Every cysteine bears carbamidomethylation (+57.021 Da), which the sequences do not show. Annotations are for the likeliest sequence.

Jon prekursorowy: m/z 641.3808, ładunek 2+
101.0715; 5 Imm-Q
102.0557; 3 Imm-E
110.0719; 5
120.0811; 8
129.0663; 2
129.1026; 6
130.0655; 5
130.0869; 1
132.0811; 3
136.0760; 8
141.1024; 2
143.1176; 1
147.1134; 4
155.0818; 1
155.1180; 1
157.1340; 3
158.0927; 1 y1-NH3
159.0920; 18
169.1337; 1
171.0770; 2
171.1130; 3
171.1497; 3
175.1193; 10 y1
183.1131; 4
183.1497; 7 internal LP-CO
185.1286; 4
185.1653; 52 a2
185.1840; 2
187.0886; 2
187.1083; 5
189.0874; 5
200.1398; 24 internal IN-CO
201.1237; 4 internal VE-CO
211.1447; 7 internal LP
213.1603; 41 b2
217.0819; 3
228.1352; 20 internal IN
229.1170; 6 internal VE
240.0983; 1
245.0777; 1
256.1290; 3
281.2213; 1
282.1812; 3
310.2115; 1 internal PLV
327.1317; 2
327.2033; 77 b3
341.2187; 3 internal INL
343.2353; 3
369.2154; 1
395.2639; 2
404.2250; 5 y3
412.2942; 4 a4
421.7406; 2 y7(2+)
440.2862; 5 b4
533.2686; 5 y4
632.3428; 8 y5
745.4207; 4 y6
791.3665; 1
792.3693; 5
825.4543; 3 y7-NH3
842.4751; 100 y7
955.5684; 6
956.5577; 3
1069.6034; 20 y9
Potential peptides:
* VINLPLVEQTR - very strong
PTMs: none
Precursor error: +1.4 ppm
Explained intensity: 75%
Bond coverage: 8 of 10
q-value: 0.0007
Organism: Sordaria macrospora
Measured neutral mass: 1280.747 Da

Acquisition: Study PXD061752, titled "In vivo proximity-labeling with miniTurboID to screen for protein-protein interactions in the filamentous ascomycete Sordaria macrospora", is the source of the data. The sample derives from Sordaria macrospora. Cleaved with trypsin. MS instrument: Q Exactive HF. Charge deconvolution was applied to those fragments whose charge was readable.